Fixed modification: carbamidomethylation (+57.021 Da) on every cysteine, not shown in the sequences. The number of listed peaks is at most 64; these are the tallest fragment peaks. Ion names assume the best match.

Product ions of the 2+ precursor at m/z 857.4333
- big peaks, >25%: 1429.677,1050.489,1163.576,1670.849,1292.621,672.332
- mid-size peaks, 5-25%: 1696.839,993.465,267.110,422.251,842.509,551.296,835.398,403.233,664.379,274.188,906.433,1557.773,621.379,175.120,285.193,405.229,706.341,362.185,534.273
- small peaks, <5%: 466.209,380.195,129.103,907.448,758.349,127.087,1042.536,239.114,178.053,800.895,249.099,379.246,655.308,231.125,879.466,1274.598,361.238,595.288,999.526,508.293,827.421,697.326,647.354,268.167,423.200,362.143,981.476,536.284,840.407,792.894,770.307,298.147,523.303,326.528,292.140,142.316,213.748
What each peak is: y13 = 1429.677; y10 = 1050.489; y11 = 1163.576; y12 = 1292.621; y6 = 672.332; y9 = 993.465; int. HE = 267.110; b3 = 422.251; b4 = 551.296; y7 = 835.398; y3 = 403.233; b5 = 664.379; y2 = 274.188; y8 = 906.433; y1 = 175.120; b2 = 285.193; b3-NH3 = 405.229; y13-H2O++ = 706.341; int. HEI-H2O = 362.185; b4-NH3 = 534.273; int. HEI = 380.195; b9 = 1042.536; int. HE-CO = 239.114; y14++ = 800.895; int. HE-H2O = 249.099; y6-NH3 = 655.308; b8 = 879.466; y12-H2O = 1274.598; b5-NH3 = 647.354; b2-NH3 = 268.167; a4 = 523.303
Likeliest peptide: IK[Carbamyl]HEIGSAYPGDEVR
Chance of being right: 80%
Other candidates: [Carbamyl]-IKHEIGSAYPGDEVR [10%]
These differ only in where the modification sits.
Neutral mass: 1712.852 Da

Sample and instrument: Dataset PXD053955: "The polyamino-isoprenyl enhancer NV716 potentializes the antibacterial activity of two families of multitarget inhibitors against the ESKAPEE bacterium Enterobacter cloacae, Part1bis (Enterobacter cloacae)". Organism: Enterobacter cloacae. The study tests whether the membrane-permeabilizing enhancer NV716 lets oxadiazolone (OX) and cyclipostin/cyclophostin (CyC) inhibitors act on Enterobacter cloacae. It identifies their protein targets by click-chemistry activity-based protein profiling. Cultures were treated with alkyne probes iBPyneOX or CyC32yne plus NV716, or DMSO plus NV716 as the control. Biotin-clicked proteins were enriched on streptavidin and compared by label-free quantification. Experimental condition: strain: ATCC 23355; material: cell lysate; extract: streptavidin enrichment of click-labelled proteins. Protein cleavage by trypsin. Data were collected on Q Exactive Plus. These are deconvoluted peaks, so an ion of higher charge, the precursor included, can appear at its 1+ m/z.